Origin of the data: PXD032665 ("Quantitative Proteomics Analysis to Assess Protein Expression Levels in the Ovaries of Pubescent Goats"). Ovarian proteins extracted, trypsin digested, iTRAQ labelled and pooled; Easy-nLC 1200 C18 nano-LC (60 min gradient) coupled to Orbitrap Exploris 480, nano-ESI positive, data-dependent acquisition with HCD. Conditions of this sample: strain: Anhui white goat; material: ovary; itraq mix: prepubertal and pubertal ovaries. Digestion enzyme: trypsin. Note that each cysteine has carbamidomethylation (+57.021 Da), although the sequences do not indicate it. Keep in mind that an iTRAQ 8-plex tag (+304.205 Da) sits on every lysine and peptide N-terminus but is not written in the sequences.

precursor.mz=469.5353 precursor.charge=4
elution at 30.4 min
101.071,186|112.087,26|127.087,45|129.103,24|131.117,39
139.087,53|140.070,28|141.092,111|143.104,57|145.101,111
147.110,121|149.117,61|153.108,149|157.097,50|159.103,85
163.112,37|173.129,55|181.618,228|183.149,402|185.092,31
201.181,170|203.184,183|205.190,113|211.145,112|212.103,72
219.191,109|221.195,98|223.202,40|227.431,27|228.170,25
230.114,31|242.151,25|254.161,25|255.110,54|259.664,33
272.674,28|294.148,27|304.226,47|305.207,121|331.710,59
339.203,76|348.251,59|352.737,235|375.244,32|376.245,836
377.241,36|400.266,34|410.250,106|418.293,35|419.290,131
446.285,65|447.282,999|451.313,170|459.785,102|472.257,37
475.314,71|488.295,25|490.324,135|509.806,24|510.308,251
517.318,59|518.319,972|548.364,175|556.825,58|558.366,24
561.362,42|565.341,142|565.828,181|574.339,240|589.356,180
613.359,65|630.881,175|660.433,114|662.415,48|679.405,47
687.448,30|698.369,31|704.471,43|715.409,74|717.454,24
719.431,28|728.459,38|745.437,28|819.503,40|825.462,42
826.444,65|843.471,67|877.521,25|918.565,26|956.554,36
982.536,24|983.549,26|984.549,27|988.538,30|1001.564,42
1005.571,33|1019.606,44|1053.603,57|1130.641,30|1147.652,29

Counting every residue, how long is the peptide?
The peptide is 12 residues long.

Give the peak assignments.
y1+ = 451.313; y2+ = 548.364; y3+ = 704.471; y3++ = 352.737; y4+ = 819.503; y4++ = 410.250; y5+ = 918.565; y5++ = 459.785; y6+ = 1019.606; y6++ = 510.308; y7+ = 1147.652; y7++ = 574.339; y8++ = 630.881; y9++ = 679.405; b1+ = 376.245; b2+ = 447.282; b3+ = 518.319; b5+ = 728.459; y3-NH3+ = 687.448; y7-NH3+ = 1130.641; y7-H2O++ = 565.341; y7-NH3++ = 565.828; a1+ = 348.251; a2+ = 419.290; a3+ = 490.324; PL-CO internal = 183.149; PL internal = 211.145; QT-H2O internal = 212.103; QT internal = 230.114; RP internal = 254.161; PLQ internal = 339.203; imm(Q) = 101.071; imm(R-NH3) = 112.087

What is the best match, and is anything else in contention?
AAAPLQTVDRPK (confident)

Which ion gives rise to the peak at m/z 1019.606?
The peak at m/z 1019.606 comes from y6+, that is, the last 6 residues (TVDRPK), charge 1+.

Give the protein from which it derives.
Sorbin and SH3 domain containing 2 (A0A8C2SFP7), residues 3 to 14; number of other genes with the same peptide: 1.